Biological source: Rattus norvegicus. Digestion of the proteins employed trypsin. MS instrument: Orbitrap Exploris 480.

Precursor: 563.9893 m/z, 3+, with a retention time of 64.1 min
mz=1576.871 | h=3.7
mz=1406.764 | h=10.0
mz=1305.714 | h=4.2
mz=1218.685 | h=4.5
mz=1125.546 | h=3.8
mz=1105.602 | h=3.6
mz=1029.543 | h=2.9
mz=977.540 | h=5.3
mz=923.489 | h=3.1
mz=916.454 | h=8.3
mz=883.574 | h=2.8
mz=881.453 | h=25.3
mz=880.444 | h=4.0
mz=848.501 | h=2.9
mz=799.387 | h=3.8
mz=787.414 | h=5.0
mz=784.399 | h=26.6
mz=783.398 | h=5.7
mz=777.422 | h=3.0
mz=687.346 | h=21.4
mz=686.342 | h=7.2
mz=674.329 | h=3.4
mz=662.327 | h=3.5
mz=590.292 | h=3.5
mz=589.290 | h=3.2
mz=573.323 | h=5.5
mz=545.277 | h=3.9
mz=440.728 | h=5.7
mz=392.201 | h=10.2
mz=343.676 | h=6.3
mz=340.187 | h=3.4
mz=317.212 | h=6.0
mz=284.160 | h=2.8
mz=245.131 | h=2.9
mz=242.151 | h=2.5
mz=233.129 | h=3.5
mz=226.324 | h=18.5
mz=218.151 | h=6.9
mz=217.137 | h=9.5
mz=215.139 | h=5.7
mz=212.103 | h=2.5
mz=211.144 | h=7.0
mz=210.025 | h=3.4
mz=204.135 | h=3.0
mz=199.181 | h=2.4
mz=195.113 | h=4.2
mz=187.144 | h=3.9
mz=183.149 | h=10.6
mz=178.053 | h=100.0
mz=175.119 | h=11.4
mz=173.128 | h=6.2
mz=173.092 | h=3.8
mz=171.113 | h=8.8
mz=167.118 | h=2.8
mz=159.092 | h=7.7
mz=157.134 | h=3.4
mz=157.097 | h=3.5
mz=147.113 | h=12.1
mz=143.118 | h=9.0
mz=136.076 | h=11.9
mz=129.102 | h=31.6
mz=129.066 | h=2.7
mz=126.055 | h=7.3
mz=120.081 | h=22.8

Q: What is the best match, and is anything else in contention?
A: LGITSLQEFKQNIAK
Certainty: 0.99
Could also be: nothing close

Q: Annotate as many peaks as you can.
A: 147.113 -> y1 | 218.151 -> y2 | 848.501 -> y7 | 977.540 -> y8 | 1105.602 -> y9 | 1218.685 -> y10 | 1305.714 -> y11 | 1406.764 -> y12 | 1576.871 -> y14 | 171.113 -> b2 | 129.102 -> y1-H2O | 143.118 -> a2 | 120.081 -> F immonium

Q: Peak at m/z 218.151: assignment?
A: At m/z 218.151 the ion is y2, which denotes the last 2 residues (AK), charge 1+.

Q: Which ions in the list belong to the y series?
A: y1, y2, y7, y8, y9, y10, y11, y12 and y14.

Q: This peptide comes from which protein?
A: Tumor protein D52 (Tpd52, A0ABK0LBP7), residues 209 to 223.

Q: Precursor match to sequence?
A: 0.0 ppm, based on a calculated m/z of 563.9893.